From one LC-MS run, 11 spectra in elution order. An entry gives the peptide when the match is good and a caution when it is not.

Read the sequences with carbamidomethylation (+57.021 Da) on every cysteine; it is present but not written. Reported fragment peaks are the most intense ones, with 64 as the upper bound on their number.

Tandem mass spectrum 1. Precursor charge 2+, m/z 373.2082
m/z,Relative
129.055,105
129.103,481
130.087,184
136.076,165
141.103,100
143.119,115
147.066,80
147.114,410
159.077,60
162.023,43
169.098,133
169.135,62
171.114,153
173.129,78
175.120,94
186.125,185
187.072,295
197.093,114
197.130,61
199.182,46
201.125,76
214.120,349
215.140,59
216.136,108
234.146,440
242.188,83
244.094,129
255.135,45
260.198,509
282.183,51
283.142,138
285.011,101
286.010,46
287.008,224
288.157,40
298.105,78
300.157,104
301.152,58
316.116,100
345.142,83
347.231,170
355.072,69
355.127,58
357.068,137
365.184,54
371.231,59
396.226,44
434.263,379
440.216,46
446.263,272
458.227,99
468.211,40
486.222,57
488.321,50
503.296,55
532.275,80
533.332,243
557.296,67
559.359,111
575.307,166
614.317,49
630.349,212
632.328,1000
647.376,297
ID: unidentified
Measured neutral mass: 744.402 Da

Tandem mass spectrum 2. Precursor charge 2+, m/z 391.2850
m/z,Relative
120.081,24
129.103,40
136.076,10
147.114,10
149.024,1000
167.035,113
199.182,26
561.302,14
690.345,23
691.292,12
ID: unidentified
Measured neutral mass: 780.555 Da

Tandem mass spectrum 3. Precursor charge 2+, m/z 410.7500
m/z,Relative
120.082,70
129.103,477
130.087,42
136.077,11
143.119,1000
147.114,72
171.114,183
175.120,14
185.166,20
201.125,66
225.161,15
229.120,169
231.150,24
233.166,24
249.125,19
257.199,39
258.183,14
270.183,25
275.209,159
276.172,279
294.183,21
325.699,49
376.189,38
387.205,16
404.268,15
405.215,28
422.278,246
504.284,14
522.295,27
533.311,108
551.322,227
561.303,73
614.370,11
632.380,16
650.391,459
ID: GIVEFKK
Reliability: fairly high
PTMs: none; Monoisotopic mass: 819.4854 Da; Intensity explained: 94%; Species: Kuenenia stuttgartiensis; Measured neutral mass: 819.485 Da
Fragment annotation: 147.114: y1; 275.209: y2; 422.278: y3; 551.322: y4; 650.391: y5; 325.699: y5 2+; 171.114: b2; 270.183: b3; 129.103: y1-H2O; 130.087: y1-NH3; 257.199: y2-H2O; 258.183: y2-NH3; 404.268: y3-H2O; 533.311: y4-H2O; 632.380: y5-H2O; 143.119: a2; 201.125: internal VE-CO; 229.120: internal VE; 276.172: internal FK; 376.189: internal VEF; 387.205: internal EFK-H2O; 405.215: internal EFK; 504.284: internal VEFK; 120.082: F immonium

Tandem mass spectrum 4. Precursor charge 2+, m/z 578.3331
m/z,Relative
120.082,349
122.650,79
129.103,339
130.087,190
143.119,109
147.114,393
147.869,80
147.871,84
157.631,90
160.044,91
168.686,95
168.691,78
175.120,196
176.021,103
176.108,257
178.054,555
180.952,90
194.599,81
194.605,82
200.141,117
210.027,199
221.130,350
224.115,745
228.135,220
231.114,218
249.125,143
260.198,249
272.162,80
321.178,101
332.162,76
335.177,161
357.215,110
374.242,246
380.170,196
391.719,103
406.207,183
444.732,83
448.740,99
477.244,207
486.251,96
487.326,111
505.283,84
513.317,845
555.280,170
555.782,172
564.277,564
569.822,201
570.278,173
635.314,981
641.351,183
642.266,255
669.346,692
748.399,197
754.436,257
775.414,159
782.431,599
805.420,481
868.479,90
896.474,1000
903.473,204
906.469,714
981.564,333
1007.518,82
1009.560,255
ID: NRGGQGVINIK
Reliability: fairly high
PTMs: none; Monoisotopic mass: 1154.6520 Da; Intensity explained: 36%; Species: Kuenenia stuttgartiensis; Measured neutral mass: 1154.652 Da
Fragment annotation: 147.114: y1; 260.198: y2; 374.242: y3; 487.326: y4; 570.278: b6; 669.346: b7; 335.177: b7 2+; 782.431: b8; 391.719: b8 2+; 896.474: b9; 448.740: b9 2+; 1009.560: b10; 505.283: b10 2+; 129.103: y1-H2O; 130.087: y1-NH3; 357.215: y3-NH3; 641.351: a7; 754.436: a8; 868.479: a9; 981.564: a10; 569.822: precursor-NH3 2+

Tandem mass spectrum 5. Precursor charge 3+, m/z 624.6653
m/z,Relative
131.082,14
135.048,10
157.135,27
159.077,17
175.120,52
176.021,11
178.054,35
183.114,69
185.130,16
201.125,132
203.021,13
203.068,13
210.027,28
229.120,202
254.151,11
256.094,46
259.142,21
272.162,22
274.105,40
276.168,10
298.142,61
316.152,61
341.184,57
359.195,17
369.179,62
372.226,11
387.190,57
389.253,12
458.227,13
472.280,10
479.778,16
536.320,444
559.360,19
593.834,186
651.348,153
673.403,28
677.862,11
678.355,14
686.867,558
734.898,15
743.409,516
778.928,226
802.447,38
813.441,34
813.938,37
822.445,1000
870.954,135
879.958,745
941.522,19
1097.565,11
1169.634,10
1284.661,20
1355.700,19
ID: IDSALADDLRENGLLTR
Reliability: high
PTMs: none; Monoisotopic mass: 1870.9749 Da; Intensity explained: 95%; Species: Kuenenia stuttgartiensis; Measured neutral mass: 1870.974 Da
Fragment annotation: 175.120: y1; 276.168: y2; 389.253: y3; 559.360: y5; 673.403: y6; 802.447: y7; 479.778: y8 2+; 536.320: y9 2+; 593.834: y10 2+; 651.348: y11 2+; 686.867: y12 2+; 743.409: y13 2+; 778.928: y14 2+; 822.445: y15 2+; 879.958: y16 2+; 229.120: b2; 316.152: b3; 387.190: b4; 259.142: y2-NH3; 372.226: y3-NH3; 941.522: y8-NH3; 1169.634: y10-NH3; 1284.661: y11-NH3; 1355.700: y12-NH3; 677.862: y12-H2O 2+; 678.355: y12-NH3 2+; 734.898: y13-NH3 2+; 813.441: y15-H2O 2+; 813.938: y15-NH3 2+; 870.954: y16-H2O 2+; 298.142: b3-H2O; 369.179: b4-H2O; 201.125: a2; 359.195: a4; 131.082: internal SA-CO; 157.135: internal AL-CO; 159.077: internal SA; 185.130: internal AL; 203.068: internal DS; 254.151: internal SAL-H2O; 256.094: internal DSA-H2O; 272.162: internal SAL; 274.105: internal DSA

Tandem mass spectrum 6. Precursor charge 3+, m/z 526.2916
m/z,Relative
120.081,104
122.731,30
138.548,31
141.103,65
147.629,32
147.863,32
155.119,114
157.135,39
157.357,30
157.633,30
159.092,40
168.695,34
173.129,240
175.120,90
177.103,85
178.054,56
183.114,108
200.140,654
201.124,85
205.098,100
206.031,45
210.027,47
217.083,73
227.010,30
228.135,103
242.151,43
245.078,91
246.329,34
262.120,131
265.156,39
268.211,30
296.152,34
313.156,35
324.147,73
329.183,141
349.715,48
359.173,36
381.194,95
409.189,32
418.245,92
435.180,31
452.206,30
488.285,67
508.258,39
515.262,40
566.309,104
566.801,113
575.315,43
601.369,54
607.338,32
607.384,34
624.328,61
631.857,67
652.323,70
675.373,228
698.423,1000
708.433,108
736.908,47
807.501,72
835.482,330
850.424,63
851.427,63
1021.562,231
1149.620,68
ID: NISIQWHPLALER
Reliability: high
PTMs: none; Monoisotopic mass: 1575.8522 Da; Intensity explained: 66%; Species: Kuenenia stuttgartiensis; Measured neutral mass: 1575.853 Da
Fragment annotation: 175.120: y1; 488.285: y4; 601.369: y5; 698.423: y6; 349.715: y6 2+; 835.482: y7; 418.245: y7 2+; 1021.562: y8; 1149.620: y9; 575.315: y9 2+; 631.857: y10 2+; 675.373: y11 2+; 228.135: b2; 566.309: y9-H2O 2+; 566.801: y9-NH3 2+; 200.140: a2; 173.129: internal IS-CO; 183.114: internal IS-H2O; 201.124: internal IS; 242.151: internal IQ; 296.152: internal WH-CO; 324.147: internal WH; 329.183: internal SIQ; 452.206: internal QWH; 515.262: internal SIQW; 159.092: W immonium

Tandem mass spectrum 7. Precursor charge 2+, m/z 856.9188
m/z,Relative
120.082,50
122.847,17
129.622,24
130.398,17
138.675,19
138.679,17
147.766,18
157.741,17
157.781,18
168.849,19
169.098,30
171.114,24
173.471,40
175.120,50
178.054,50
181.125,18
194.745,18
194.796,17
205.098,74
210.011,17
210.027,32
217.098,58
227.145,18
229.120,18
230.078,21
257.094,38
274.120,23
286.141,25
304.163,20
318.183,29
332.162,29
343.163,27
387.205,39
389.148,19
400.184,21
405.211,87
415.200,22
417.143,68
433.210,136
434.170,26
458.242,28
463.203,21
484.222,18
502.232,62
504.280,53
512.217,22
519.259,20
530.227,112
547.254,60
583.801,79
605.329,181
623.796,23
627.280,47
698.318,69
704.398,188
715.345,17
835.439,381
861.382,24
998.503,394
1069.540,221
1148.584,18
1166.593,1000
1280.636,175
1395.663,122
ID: FGLDNPAYMVTVTER
Reliability: high
PTMs: none; Monoisotopic mass: 1711.8240 Da; Intensity explained: 84%; Measured neutral mass: 1711.823 Da
Fragment annotation: 175.120: y1; 304.163: y2; 405.211: y3; 504.280: y4; 605.329: y5; 704.398: y6; 835.439: y7; 998.503: y8; 1069.540: y9; 1166.593: y10; 583.801: y10 2+; 1280.636: y11; 1395.663: y12; 205.098: b2; 318.183: b3; 433.210: b4; 547.254: b5; 715.345: b7; 387.205: y3-H2O; 1148.584: y10-H2O; 415.200: b4-H2O; 530.227: b5-NH3; 627.280: b6-NH3; 698.318: b7-NH3; 861.382: b8-NH3; 519.259: a5; 169.098: internal PA; 171.114: internal GL; 229.120: internal LD; 230.078: internal DN; 286.141: internal GLD; 332.162: internal PAY; 343.163: internal LDN; 400.184: internal GLDN; 463.203: internal PAYM; 120.082: F immonium

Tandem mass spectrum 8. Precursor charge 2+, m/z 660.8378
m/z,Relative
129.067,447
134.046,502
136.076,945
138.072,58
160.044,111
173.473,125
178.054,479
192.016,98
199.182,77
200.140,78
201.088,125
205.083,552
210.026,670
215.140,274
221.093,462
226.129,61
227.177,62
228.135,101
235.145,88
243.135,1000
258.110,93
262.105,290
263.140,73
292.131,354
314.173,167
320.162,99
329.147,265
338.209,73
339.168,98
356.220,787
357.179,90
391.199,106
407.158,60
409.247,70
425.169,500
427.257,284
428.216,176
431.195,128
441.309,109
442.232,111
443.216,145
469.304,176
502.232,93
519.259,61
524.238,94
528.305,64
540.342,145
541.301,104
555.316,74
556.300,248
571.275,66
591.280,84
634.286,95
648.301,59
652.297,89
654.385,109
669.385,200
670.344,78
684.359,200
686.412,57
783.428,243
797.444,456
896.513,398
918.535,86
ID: not identified
Measured neutral mass: 1319.661 Da

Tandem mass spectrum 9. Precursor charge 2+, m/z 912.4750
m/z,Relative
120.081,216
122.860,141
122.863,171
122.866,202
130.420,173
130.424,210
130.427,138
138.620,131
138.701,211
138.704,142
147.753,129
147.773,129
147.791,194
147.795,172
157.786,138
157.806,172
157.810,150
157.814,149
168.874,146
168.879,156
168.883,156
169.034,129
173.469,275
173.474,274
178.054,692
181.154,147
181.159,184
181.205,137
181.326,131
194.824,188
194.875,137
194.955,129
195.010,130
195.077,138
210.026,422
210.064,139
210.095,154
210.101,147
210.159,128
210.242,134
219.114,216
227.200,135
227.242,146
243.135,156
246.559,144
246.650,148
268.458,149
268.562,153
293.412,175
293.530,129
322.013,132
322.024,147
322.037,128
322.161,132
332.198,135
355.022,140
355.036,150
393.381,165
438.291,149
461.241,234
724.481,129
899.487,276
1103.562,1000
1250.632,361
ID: FALELFPNTDESTVLK
Reliability: medium
Measured neutral mass: 1822.935 Da
Fragment annotation: 1103.562: y10; 1250.632: y11; 219.114: b2; 332.198: b3; 461.241: b4; 120.081: F immonium

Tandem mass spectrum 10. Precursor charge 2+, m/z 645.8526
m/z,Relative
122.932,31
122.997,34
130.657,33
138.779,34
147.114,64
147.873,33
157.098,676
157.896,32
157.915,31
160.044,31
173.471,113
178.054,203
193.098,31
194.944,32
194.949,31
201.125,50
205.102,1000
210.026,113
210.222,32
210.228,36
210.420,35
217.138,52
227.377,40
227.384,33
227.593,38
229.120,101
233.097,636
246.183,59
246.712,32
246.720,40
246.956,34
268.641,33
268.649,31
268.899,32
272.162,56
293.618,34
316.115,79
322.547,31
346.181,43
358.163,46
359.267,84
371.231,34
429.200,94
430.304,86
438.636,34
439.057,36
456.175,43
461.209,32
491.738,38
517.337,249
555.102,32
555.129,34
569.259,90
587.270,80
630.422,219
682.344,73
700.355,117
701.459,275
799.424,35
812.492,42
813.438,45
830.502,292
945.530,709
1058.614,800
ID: TMLDEAISALVK
Reliability: high
PTMs: none; Monoisotopic mass: 1289.6901 Da; Intensity explained: 66%; Measured neutral mass: 1289.691 Da
Fragment annotation: 147.114: y1; 246.183: y2; 359.267: y3; 430.304: y4; 517.337: y5; 630.422: y6; 701.459: y7; 830.502: y8; 945.530: y9; 1058.614: y10; 233.097: b2; 346.181: b3; 461.209: b4; 812.492: y8-H2O; 205.102: a2; 201.125: internal IS; 229.120: internal LD; 272.162: internal AIS; 316.115: internal DEA; 358.163: internal LDE; 371.231: internal SALV; 429.200: internal LDEA

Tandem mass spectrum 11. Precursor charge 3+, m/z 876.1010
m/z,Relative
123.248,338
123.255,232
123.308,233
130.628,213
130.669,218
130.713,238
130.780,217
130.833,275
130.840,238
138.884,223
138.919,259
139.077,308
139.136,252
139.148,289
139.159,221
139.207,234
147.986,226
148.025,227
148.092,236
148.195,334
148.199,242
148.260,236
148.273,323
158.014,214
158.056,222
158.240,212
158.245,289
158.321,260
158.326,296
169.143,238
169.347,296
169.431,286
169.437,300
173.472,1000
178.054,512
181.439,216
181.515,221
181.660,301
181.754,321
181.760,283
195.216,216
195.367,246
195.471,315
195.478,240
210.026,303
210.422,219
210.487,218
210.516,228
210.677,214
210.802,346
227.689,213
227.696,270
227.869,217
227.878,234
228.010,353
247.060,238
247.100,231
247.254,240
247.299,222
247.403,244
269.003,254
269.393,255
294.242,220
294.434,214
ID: none found
Measured neutral mass: 2625.281 Da

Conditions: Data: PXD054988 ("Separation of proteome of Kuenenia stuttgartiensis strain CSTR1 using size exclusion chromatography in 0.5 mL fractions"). The origin of the sample is Candidatus Kuenenia stuttgartensis. Conditions of this sample: run type: fraction series; strain: CSTR1; material: cell extract; extract: size exclusion fraction F4 (0.5 mL); fraction: F4. Digestion of the proteins employed trypsin. The peptide ions were fragmented by HCD; the mass spectrometer was Orbitrap Fusion.